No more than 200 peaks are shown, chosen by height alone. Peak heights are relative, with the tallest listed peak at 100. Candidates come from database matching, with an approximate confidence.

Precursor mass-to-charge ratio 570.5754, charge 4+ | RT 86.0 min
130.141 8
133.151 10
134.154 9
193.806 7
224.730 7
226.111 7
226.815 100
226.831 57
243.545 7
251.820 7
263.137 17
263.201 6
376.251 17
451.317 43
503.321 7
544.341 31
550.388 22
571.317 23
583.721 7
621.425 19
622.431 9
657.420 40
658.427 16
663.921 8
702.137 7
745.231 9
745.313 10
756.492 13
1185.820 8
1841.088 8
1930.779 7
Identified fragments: 451.317 (y1); 550.388 (y2); 621.425 (y3); 376.251 (b1); 544.341 (b3); 657.420 (b4); 756.492 (b5); 130.141 (tag reporter); 133.151 (tag reporter); 134.154 (tag reporter); 622.431 (y3 13C); 658.427 (b4 13C)
Peptide: (+304.21)-APAIVMDDADLELAVK(+304.21)
Assignment confidence: highly likely
Modified residues: a TMTpro tag on the N-terminus and a TMTpro tag on K16 | Mass error: -0.6 ppm | Bonds covered: 7 of 15 | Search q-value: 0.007

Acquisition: Digest: trypsin. Data were collected on Orbitrap Fusion Lumos.